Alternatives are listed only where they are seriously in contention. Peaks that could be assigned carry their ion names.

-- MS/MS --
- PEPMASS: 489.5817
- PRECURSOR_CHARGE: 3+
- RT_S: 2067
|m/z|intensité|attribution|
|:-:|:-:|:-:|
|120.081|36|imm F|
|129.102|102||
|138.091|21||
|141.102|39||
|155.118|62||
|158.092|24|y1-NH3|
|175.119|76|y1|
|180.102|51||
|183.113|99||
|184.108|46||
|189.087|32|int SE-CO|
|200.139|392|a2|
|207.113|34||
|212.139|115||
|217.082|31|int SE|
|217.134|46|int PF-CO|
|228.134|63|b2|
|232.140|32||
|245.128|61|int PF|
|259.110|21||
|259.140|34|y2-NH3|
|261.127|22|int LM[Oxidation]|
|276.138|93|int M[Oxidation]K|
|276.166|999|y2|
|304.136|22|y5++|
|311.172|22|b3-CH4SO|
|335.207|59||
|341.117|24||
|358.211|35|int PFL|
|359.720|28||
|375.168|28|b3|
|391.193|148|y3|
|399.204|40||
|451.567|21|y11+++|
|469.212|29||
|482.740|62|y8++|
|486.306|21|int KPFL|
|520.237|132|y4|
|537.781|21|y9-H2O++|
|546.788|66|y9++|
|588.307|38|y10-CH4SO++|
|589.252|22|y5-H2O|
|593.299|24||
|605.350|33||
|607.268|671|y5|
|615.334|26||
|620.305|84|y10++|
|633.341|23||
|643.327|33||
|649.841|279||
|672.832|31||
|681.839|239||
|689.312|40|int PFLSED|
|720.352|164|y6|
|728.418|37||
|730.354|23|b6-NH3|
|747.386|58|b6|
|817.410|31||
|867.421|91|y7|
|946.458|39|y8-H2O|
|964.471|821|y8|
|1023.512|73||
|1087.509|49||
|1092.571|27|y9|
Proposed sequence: NLM[Oxidation]KPFLSEDTR
Probability correct: 99%
Mods: oxidation on M3 | Elemental formula: C63H103N17O21S | Precursor error: -0.2 ppm | Intensity explained: 73% | Bonds covered: 11 of 11 | Protein: SEC14-like protein 3 (SEC14L3, Q9UDX4) | Position in protein: 203-214 | Taxon: Homo sapiens | Residues whose order the peaks leave open: none

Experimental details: The analysed material came from Homo sapiens. These are HCD spectra.